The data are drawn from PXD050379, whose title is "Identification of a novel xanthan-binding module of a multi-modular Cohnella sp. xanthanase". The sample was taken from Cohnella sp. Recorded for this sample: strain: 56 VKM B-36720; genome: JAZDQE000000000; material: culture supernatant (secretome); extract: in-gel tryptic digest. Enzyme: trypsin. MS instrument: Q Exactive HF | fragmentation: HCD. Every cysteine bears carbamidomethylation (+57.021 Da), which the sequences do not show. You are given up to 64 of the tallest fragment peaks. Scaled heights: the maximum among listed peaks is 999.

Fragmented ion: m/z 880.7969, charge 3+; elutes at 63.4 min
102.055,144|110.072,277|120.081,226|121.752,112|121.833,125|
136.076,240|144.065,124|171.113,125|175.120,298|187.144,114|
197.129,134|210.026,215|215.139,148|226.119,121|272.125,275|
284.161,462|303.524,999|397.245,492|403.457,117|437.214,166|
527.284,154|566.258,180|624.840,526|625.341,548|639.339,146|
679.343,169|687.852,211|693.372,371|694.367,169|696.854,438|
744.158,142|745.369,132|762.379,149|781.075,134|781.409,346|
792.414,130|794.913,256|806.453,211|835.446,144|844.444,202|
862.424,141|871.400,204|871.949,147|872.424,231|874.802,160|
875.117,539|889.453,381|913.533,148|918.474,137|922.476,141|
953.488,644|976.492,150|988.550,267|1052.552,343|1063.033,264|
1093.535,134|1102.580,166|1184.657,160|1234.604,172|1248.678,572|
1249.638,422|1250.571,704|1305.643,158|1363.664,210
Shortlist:
#1 [Acetyl]-ASVHELLDKLEDPVVM[Oxidation]LNQYIR - about even, 60%
#2 none of these - about even, 40%
Matched peaks: 953.488 y7, 1248.678 y10, 625.341 y10^2 isotope, 875.117 precursor-NH3^3, 624.840 y10^2, 696.854 b12^2, 889.453 b8-H2O, 693.372 y5, 781.409 y19^3 isotope, 1052.552 y8, 175.120 y1, 110.072 immonium H, 794.913 b14^2, 136.076 immonium Y, 687.852 b12-H2O^2, 806.453 y6, 844.444 b15^2, 566.258 b5, 679.343 b6, 437.214 b4, 1102.580 y18^2, 874.802 precursor-H2O^3, 639.339 b11^2, 102.055 immonium E, 835.446 b15-H2O^2, 197.129 internal-PV, 781.075 y19^3, 745.369 b13^2, 792.414 b7